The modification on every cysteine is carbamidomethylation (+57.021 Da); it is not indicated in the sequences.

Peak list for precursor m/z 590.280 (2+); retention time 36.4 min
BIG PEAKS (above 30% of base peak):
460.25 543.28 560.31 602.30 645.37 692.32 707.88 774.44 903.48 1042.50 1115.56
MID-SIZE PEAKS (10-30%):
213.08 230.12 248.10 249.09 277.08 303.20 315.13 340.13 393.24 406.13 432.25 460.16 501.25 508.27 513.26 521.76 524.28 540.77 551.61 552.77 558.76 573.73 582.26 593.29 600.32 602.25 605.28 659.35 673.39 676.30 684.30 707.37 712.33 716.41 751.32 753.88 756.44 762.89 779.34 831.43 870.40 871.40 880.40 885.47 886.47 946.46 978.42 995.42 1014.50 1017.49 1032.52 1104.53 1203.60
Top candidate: M(ox)EETLQEGVK [firm, 99%]
Molecular formula: C48H82N12O20S; Calculated monoisotopic mass: 1178.5489 Da; Matched intensity: 35%; Bond coverage: 7 of 9
Explained peaks: a2 = 249.09, y3 = 303.20, int. QEG = 315.13, b3 = 406.13, y4 = 432.25, y5-NH3 = 543.28, y5 = 560.31, b5-H2O = 602.25, y6 = 673.39, y7-H2O = 756.44, y7 = 774.44, y8-H2O = 885.47, y8-H2O isotope = 886.47, y8 = 903.48, y9-H2O = 1014.50, y9 = 1032.52

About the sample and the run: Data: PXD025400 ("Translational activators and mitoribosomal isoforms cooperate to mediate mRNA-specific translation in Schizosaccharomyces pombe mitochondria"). The origin of the sample is Schizosaccharomyces pombe 927. Experimental condition: material: mitochondria; extract: anti-cMyc immunoprecipitate. Protease used: trypsin. Data acquired on timsTOF Pro.